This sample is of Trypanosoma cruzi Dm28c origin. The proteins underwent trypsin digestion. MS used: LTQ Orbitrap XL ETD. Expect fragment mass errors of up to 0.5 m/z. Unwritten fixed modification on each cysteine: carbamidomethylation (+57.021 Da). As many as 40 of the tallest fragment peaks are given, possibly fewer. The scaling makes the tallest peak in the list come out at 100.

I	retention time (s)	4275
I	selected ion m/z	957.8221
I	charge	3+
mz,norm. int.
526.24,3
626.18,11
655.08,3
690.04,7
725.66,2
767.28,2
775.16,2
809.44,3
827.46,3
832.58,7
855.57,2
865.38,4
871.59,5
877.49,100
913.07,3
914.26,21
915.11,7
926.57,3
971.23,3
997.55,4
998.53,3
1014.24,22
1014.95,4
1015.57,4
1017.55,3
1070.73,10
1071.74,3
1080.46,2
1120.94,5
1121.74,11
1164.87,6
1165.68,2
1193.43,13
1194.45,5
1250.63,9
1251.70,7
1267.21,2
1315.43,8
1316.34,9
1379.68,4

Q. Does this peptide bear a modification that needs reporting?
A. No, there is none to report.

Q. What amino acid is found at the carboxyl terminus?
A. That is arginine (R).

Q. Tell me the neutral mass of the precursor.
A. Neutral mass: 2870.444 Da; formula: (m/z − 1.00728) × 3.

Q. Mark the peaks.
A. [(526.24, "b5-18"), (626.18, "y12^2"), (690.04, "y14^2"), (725.66, "y15^2"), (775.16, "y16^2"), (827.46, "b8-18"), (832.58, "y17^2"), (855.57, "y7"), (877.49, "y26^3"), (914.26, "y18^2"), (926.57, "y8"), (997.55, "y9"), (998.53, "y9 iso1"), (1014.24, "y20^2"), (1070.73, "y21^2"), (1164.87, "y23^2"), (1193.43, "y24^2"), (1250.63, "y12"), (1251.70, "y12 iso1"), (1315.43, "y26^2")]

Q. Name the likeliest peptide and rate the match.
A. ELPFGSTLSLYDVAGAPGVAADLSHIDR
Posterior probability: 0.99
Not ruled out: none close

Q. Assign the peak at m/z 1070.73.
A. The peak at m/z 1070.73 is the ion y21^2, which here means the last 21 residues (LSLYDVAGAPGVAADLSHIDR), charge 2+.

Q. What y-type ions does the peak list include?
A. y7, y8, y9, y12, y14, y15, y16, y17, y18, y20, y21, y23, y24 and y26.

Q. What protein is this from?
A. malate dehydrogenase (C3747_18g339, A0A2V2X973), residues 24 to 51 (other genes whose proteins hold it: 2).

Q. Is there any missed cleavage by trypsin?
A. None were missed.